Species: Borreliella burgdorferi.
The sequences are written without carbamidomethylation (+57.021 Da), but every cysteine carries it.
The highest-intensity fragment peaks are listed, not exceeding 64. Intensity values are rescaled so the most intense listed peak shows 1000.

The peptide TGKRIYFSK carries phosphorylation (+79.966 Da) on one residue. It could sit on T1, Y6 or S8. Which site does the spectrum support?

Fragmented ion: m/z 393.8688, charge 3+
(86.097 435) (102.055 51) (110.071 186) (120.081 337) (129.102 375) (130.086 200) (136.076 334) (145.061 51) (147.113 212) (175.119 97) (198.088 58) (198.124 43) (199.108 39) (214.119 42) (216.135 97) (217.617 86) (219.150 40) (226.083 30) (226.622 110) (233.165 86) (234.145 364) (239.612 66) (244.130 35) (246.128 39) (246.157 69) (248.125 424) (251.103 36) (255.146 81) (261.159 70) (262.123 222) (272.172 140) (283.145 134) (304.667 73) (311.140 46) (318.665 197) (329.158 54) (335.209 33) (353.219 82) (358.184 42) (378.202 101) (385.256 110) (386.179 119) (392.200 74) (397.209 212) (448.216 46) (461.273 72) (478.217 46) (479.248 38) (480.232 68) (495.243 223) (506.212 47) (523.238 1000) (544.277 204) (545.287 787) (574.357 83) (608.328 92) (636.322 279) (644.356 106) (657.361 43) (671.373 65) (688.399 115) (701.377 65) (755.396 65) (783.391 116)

Site = T1; peptide = T(ph)GKRIYFSK. ion(s): b4 2+ at 262.123, b4 at 523.238 and b5 at 636.322 | fits: T1 | does not fit: Y6. The signal assigned to y2 at 234.145, b4 at 523.238 and b5 at 636.322 is compatible with T1 and not with S8.

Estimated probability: 0.85
Alternatives: T(ph)GKRIFYSK - 0.10
Fragment assignments, assuming the first: 86.097 (Imm-L/I), 120.081 (Imm-F), 129.102 (y1-H2O), 130.086 (y1-NH3), 136.076 (Imm-Y), 147.113 (y1), 216.135 (y2-H2O), 234.145 (y2), 262.123 (b4 2+), 283.145 (int. YF-CO), 311.140 (int. YF), 318.665 (b5 2+), 495.243 (a4), 506.212 (b4-NH3), 523.238 (b4), 544.277 (y4), 608.328 (a5), 636.322 (b5), 657.361 (y5)